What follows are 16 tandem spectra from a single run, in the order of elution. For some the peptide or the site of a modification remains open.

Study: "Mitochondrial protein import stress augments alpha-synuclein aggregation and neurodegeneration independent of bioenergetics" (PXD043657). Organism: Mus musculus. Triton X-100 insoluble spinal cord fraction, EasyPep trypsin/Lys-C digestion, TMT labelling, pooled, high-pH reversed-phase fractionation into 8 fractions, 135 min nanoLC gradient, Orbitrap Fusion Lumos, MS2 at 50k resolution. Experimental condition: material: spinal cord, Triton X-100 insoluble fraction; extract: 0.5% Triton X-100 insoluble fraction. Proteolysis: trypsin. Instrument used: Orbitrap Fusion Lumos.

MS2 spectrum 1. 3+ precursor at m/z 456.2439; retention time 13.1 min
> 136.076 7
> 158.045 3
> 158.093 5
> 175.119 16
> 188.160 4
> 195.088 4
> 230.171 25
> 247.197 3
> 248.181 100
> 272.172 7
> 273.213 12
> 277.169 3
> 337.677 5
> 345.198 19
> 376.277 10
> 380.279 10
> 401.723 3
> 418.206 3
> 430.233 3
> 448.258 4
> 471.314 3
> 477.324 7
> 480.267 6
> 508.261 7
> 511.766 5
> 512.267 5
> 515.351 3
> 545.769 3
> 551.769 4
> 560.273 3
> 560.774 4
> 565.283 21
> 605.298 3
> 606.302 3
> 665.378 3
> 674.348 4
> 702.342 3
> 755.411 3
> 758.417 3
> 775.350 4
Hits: no peptide assigned
Measured neutral mass: 1365.710 Da

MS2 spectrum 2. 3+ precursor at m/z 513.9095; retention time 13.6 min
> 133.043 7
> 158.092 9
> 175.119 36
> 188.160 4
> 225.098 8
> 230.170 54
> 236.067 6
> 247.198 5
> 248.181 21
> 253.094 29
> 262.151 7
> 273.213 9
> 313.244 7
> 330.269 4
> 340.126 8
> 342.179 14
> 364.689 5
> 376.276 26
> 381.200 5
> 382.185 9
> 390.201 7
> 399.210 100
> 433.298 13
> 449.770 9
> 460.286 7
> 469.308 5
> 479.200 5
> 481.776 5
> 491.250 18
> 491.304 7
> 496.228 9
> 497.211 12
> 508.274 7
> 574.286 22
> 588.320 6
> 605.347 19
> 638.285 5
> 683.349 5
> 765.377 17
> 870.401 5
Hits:
#1 [TMT6plex]-C[Carbamidomethyl]TM[Oxidation]HC[Carbamidomethyl]NDK[TMT6plex] (confidence 95%)
Modifications: a TMT 6/10/11-plex tag on the N-terminus, carbamidomethylation on C1, oxidation on M3, carbamidomethylation on C5 and a TMT 6/10/11-plex tag on K8 | Precursor mass error: +1.4 ppm | Bond coverage: 7 of 7 | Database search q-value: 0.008 | Species: Mus musculus | Measured neutral mass: 1538.707 Da | Order not fixed by the main ion series: none
Peak annotations:
y1	376.276
y2	491.304
y3	605.347
y4	765.377
b1	390.201
b2	491.250
b3	638.285
y3-NH3	588.320
b3-CH4SO	574.286
imm(C(cam))	133.043
whole tag	230.170

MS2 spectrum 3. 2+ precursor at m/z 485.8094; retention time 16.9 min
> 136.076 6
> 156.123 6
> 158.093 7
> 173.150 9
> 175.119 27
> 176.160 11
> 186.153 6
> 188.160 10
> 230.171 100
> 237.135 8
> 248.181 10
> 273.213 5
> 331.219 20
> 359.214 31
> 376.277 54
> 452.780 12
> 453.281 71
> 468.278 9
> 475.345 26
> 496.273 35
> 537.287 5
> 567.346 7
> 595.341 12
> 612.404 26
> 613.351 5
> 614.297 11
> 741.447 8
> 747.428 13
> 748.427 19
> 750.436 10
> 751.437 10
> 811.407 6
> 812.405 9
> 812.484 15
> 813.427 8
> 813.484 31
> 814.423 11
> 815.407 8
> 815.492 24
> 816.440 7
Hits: unidentified
Measured neutral mass: 969.604 Da

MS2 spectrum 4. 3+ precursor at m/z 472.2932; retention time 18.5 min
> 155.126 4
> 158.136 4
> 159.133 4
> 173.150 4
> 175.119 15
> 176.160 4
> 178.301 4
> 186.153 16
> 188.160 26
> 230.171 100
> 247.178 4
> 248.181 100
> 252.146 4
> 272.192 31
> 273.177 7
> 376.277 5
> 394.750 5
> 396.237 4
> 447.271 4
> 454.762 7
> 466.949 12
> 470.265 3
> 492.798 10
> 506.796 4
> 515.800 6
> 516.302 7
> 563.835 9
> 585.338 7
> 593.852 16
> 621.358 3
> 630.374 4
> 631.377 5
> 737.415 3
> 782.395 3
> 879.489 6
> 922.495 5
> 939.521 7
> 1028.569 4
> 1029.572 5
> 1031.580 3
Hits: no peptide assigned
Measured neutral mass: 1413.858 Da

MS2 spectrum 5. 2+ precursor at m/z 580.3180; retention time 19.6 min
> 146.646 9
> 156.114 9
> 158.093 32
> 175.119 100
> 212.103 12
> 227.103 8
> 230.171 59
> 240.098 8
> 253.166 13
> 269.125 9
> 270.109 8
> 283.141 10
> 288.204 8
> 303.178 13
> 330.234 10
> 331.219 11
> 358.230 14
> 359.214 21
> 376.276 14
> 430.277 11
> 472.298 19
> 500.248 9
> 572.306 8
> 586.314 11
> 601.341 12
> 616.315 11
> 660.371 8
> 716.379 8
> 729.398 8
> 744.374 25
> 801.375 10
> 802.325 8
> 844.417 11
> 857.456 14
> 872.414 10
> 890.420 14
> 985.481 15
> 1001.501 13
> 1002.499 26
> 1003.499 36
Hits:
#1 [TMT6plex]-ELEQQQR (confidence 90%)
Modifications: a TMT 6/10/11-plex tag on the N-terminus | Precursor mass error: +1.6 ppm | Bond coverage: 6 of 6 | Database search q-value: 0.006 | Species: Mus musculus | Measured neutral mass: 1158.621 Da | Order not fixed by the main ion series: none
Peak annotations:
y1	175.119
y2	303.178
b1	359.214
b2	472.298
b3	601.341
b4	729.398
b5	857.456
y1-NH3	158.093
a1	331.219
whole tag	230.171

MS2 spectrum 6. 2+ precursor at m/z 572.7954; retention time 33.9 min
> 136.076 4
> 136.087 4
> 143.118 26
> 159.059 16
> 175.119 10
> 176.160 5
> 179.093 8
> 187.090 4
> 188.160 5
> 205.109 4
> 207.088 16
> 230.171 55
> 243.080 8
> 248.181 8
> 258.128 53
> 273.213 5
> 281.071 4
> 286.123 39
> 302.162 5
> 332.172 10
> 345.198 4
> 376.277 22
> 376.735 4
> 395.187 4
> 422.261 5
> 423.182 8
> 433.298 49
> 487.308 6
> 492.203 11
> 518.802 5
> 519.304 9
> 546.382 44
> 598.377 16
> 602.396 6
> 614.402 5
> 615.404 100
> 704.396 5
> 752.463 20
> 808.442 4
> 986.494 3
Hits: no peptide assigned
Measured neutral mass: 1143.576 Da

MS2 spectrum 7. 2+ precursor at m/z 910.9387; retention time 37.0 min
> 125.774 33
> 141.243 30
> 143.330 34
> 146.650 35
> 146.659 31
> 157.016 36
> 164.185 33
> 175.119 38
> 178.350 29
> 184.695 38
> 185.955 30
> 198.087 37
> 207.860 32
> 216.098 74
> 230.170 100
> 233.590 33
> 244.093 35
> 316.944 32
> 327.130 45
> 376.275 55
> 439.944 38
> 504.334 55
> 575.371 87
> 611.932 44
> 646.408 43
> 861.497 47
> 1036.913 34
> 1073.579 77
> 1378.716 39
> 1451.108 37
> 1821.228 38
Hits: no peptide assigned
Measured neutral mass: 1819.863 Da

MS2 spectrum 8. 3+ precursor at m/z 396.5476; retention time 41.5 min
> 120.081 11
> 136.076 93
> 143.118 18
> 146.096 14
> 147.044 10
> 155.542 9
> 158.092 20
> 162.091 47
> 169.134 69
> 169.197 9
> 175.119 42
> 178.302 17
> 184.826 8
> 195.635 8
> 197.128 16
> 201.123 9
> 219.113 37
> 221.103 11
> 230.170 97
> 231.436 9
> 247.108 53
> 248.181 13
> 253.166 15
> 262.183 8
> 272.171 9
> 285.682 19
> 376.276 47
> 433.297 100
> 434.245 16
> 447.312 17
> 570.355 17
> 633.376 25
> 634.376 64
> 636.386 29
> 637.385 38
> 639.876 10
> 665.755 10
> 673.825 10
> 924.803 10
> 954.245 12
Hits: unidentified
Measured neutral mass: 1186.621 Da

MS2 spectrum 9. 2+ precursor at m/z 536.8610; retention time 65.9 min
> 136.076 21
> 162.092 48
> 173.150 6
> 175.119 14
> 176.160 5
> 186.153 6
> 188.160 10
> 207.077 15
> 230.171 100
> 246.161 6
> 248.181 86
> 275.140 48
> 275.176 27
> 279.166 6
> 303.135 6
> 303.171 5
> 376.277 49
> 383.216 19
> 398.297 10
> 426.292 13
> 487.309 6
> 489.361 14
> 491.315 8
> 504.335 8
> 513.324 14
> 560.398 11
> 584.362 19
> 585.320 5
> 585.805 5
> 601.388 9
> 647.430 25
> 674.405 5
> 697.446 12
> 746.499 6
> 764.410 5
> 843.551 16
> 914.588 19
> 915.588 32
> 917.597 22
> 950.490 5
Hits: unknown
Measured neutral mass: 1071.707 Da

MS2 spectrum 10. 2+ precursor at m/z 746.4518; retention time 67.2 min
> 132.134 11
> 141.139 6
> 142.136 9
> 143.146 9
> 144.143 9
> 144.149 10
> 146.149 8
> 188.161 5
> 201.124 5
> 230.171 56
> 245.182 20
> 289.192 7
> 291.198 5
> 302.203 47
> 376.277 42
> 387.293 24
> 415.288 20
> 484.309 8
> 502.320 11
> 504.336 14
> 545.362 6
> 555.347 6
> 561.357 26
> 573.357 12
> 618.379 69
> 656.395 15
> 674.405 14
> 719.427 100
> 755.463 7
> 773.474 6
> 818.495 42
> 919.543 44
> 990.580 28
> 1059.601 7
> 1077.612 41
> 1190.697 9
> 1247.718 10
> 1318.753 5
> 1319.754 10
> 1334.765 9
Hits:
#1 [TMT6plex]-FIQTVNPSK[TMT6plex] (confidence 35%)
Measured neutral mass: 1490.889 Da
Peak annotations:
y1	376.277
y4	674.405
y5	773.474
b3	618.379
b4	719.427
b5	818.495
y4-H2O	656.395
y5-H2O	755.463
whole tag	230.171

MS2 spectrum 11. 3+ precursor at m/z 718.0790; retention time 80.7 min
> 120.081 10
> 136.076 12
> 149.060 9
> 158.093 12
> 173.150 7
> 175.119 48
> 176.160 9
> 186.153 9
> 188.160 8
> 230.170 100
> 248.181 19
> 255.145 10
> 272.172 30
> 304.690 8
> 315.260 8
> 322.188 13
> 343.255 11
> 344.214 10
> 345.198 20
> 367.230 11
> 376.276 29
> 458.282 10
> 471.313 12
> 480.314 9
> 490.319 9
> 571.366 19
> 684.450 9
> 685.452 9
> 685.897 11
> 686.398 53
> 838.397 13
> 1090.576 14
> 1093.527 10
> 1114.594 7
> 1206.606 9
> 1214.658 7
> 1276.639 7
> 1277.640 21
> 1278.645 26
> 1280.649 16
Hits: not identified
Measured neutral mass: 2151.215 Da

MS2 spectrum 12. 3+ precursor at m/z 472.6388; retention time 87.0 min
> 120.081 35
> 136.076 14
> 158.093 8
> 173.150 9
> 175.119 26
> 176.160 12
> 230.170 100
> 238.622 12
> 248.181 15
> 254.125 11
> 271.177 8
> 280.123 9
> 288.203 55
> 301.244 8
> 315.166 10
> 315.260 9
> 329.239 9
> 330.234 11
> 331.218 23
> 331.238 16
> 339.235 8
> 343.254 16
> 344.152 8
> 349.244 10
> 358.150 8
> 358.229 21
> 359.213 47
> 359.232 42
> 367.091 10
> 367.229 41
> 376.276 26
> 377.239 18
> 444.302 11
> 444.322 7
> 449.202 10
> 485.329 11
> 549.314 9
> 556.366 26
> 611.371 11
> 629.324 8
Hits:
#1 [TMT6plex]-IRELLADK[TMT6plex] (confidence 30%)
Measured neutral mass: 1414.895 Da
Peak annotations:
y1	376.276
b1	343.254
b3-NH3	611.371
a1	315.260
whole tag	230.170

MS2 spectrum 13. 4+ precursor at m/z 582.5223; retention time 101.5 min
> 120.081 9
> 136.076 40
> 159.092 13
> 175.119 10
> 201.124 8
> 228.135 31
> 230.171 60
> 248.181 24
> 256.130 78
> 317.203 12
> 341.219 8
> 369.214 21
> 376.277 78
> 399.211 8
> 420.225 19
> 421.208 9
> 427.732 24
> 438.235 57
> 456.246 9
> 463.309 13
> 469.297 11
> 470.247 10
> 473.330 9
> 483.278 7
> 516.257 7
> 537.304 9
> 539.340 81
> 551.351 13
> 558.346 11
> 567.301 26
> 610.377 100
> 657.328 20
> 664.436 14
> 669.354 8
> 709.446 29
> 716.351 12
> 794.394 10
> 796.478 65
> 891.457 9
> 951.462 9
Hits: no peptide assigned
Measured neutral mass: 2326.060 Da

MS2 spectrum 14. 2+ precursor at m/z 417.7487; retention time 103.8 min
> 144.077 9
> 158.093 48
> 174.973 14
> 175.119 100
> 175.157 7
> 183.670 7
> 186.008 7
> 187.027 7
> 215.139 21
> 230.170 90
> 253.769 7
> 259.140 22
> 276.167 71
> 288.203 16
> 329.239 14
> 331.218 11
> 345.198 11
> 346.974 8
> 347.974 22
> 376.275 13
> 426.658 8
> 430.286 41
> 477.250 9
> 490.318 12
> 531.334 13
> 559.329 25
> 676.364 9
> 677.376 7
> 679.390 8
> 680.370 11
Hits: no confident match
Measured neutral mass: 833.483 Da

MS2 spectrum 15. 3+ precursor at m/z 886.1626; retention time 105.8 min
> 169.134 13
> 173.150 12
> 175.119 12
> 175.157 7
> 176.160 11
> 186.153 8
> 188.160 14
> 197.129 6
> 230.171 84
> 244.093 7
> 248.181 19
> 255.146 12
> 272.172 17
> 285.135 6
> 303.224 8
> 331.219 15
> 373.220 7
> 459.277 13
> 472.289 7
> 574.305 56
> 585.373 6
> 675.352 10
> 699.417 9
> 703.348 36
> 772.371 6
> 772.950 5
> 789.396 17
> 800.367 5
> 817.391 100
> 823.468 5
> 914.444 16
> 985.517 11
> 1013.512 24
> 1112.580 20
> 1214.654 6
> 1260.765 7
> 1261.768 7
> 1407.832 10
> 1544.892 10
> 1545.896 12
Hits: no confident match
Measured neutral mass: 2655.466 Da

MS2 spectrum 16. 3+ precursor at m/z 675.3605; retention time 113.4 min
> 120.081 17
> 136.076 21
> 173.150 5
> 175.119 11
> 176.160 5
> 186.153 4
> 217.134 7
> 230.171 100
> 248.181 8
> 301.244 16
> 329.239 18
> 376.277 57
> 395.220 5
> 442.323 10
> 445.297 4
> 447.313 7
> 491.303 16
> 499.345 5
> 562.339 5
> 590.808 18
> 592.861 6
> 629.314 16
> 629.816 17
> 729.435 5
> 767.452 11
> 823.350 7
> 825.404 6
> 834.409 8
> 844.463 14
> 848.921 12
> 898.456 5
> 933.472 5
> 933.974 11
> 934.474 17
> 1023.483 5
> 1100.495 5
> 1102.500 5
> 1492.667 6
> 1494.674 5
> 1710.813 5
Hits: no peptide assigned
Measured neutral mass: 2023.060 Da